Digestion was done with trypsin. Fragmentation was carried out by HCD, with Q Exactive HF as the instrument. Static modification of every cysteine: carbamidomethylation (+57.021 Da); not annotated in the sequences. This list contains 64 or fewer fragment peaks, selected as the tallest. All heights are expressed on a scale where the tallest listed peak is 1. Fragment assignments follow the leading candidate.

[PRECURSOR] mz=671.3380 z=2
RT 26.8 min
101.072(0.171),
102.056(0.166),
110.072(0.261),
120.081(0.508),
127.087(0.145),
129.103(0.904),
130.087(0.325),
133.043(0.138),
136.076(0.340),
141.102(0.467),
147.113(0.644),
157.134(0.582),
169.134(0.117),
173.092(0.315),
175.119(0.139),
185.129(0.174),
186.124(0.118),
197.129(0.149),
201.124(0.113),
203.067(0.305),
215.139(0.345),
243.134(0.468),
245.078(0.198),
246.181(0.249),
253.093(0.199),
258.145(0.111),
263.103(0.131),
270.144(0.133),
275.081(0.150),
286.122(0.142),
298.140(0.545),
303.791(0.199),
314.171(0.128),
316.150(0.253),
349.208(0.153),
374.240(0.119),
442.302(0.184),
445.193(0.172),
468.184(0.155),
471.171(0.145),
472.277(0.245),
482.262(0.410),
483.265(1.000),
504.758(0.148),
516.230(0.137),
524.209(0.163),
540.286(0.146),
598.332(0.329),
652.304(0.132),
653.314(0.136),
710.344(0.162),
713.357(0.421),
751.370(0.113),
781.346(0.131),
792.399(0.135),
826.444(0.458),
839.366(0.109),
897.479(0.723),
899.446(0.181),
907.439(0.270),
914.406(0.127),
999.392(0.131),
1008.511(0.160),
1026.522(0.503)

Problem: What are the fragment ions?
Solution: 147.113 (y1) | 246.181 (y2) | 374.240 (y3) | 598.332 (y5) | 713.357 (y6) | 826.444 (y7) | 897.479 (y8) | 1026.522 (y9) | 203.067 (b2) | 316.150 (b3) | 445.193 (b4) | 516.230 (b5) | 129.103 (y1-H2O) | 130.087 (y1-NH3) | 1008.511 (y9-H2O) | 504.758 (y9-H2O^2) | 298.140 (b3-H2O) | 314.171 (int. LEA) | 468.184 (int. DSHQ) | 101.072 (imm. Q) | 102.056 (imm. E) | 110.072 (imm. H)

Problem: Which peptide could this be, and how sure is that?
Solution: DSLEALDSHQVK, high, 99%

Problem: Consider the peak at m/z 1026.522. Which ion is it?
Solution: The identity of the m/z 1026.522 peak is y9: the last 9 residues (EALDSHQVK), charge 1+.

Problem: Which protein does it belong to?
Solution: CUE domain-containing protein 1-like (LOC116292651, A0A6P8HLN6, Actinia tenebrosa), residues 372 to 383.

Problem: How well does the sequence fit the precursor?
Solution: The m/z should be 671.3359 in theory, so the error is +3.2 ppm.

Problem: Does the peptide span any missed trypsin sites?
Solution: Missed sites: 0.